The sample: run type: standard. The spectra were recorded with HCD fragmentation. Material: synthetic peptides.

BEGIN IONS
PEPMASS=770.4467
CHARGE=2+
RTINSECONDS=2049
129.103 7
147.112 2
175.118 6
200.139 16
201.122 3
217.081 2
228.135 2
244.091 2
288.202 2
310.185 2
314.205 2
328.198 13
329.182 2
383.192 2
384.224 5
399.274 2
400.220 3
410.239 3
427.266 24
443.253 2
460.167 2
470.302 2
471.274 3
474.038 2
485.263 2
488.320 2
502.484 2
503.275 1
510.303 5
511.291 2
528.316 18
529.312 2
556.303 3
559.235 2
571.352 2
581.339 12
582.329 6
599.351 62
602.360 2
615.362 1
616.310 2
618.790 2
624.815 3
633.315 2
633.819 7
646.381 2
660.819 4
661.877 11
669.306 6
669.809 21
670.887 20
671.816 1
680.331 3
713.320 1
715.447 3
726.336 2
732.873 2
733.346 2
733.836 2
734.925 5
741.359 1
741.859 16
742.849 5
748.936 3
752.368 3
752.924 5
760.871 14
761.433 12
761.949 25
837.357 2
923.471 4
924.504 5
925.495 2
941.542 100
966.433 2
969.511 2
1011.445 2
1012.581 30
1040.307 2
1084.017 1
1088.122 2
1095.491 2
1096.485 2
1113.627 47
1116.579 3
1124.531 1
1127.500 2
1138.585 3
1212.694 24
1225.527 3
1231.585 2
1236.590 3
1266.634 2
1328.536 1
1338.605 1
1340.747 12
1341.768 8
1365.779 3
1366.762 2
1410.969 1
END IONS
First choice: AKQVTAPELNSIIR
Estimated confidence: 0.99
Next best: none found
Mods: none | Molecular formula: C67H118N20O21 | Precursor error: +0.5 ppm | Intensity explained: 67% | Backbone bonds with an ion: 11 of 13 | Residues whose order the peaks leave open: P7-E8, S11-I12
Ion assignments:
175.12  y(1)+
200.14  b(2)+
201.12  int VT
228.14  int QV
288.20  y(2)+
310.19  b(3)-H2O+
314.21  int SII
328.20  b(3)+
329.18  int QVT
399.27  a(4)+
400.22  int QVTA
410.24  b(4)-NH3+
427.27  b(4)+
470.30  y(4)-H2O+
471.27  y(8)++
488.32  y(4)+
510.30  b(5)-H2O+
511.29  b(5)-NH3+
528.32  b(5)+
581.34  b(6)-H2O+
582.33  b(6)-NH3+
599.35  b(6)+
602.36  y(5)+
661.88  y(12)-H2O++
670.89  y(12)++
715.45  y(6)+
734.93  y(13)++
761.43  precursor-H2O++
924.50  y(8)-NH3+
941.54  y(8)+
1012.58  y(9)+
1113.63  y(10)+
1212.69  y(11)+
1340.75  y(12)+
1365.78  b(13)+